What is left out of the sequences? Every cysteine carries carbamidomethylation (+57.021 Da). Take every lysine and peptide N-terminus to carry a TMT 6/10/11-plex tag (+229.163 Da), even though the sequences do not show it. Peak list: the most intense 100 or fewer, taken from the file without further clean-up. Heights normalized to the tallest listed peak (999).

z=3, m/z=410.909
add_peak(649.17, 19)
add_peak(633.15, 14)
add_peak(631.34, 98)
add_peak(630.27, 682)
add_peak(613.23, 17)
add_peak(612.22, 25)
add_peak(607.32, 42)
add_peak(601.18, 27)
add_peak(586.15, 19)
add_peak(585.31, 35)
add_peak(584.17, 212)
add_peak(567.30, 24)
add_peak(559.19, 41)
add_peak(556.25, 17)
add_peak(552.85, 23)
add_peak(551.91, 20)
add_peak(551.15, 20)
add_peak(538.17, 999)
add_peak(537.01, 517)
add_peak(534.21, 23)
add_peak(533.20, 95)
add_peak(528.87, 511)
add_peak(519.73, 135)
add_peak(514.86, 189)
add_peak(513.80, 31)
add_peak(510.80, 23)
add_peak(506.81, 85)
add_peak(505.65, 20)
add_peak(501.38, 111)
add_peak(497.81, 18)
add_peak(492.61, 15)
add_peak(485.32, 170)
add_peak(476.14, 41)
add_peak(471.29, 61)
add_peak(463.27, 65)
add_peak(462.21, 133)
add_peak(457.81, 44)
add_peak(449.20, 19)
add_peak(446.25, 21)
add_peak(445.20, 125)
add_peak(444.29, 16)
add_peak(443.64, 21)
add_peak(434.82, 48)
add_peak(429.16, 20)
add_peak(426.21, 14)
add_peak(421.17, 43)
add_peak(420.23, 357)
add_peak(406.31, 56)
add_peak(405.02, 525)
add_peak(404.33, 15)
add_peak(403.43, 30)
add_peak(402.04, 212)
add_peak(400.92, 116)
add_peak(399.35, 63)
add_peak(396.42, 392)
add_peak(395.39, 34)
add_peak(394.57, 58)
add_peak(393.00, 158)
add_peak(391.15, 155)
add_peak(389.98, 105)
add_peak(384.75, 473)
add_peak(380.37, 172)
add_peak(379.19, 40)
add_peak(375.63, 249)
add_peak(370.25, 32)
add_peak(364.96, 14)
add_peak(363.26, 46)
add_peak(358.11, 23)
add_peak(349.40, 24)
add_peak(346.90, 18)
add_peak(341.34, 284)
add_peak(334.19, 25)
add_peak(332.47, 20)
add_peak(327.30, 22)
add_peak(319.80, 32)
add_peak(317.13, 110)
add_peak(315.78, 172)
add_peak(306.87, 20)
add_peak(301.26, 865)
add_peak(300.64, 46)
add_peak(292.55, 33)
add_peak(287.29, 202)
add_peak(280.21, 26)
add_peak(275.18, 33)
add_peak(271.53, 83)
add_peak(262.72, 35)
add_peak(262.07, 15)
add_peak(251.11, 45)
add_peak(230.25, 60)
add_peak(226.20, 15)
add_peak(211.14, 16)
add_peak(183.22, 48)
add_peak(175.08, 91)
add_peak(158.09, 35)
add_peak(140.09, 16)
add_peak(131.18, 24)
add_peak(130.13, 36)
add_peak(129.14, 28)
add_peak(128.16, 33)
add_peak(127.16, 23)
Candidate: SQRPLGTSR
Reliability: secure
Modifications: only the fixed ones
Chemical formula: C48[13C]4H92N17[15N]O16
Theoretical neutral mass: 1229.7043 Da
Bond coverage: 8 of 8
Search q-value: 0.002
Species: Mus musculus
Measured neutral mass: 1229.705 Da
Order not fixed by the main ion series: none
Peak assignments:
ion	m/z
y1	175.08
b3²⁺	301.26
y6²⁺	315.78
b1	317.13
y3	363.26
precursor-H2O³⁺	405.02
y4	420.23
y4 isotope	421.17
b2	445.20
b2 isotope	446.25
b7²⁺	485.32
b8-H2O²⁺	519.73
b8²⁺	528.87
y5	533.20
y5 isotope	534.21
y6	630.27
y6 isotope	631.34

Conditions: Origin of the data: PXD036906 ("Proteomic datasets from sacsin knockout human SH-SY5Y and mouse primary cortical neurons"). The origin of the sample is Mus musculus. Cleaved with trypsin. Acquired with CID fragmentation. Fragments were measured at unit resolution, so match them within 0.5 m/z.